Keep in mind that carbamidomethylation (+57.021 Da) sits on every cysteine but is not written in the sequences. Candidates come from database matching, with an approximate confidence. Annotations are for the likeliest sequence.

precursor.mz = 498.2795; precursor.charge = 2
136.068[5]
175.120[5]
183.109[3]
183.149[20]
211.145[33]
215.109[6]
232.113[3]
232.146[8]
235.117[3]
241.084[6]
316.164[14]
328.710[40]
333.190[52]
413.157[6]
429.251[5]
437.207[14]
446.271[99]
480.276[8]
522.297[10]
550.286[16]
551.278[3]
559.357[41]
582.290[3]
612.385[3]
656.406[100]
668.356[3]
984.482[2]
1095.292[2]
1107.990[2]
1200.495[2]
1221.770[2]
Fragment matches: 175.12 -> y1 +R; 232.15 -> y2 +G; 333.19 -> y3 +T; 446.27 -> y4 +I; 559.36 -> y5 +L; 656.41 -> y6 +P; 328.71 -> y6^2; 241.08 -> b2 +(-17.03)-QE; 437.21 -> b4 +VP; 550.29 -> b5 +L; 316.16 -> y3-NH3; 429.25 -> y4-NH3; 522.30 -> a5; 183.15 -> PL-CO internal; 211.15 -> PL internal
Ranking:
1. (-17.03)-QEVPLITGR - 99%
PTMs: cyclisation to pyroglutamate on the N-terminus; Formula: C44H74N12O14; Error: -0.3 ppm; Intensity explained: 89%; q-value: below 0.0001; Measured neutral mass: 994.544 Da; Order not shown by the fragments: Q1-E2

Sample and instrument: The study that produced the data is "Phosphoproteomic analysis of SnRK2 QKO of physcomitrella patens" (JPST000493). Recorded for this sample: organism: Physcomitrella patens. Digestion protease: trypsin. Instrument used: TripleTOF 5600.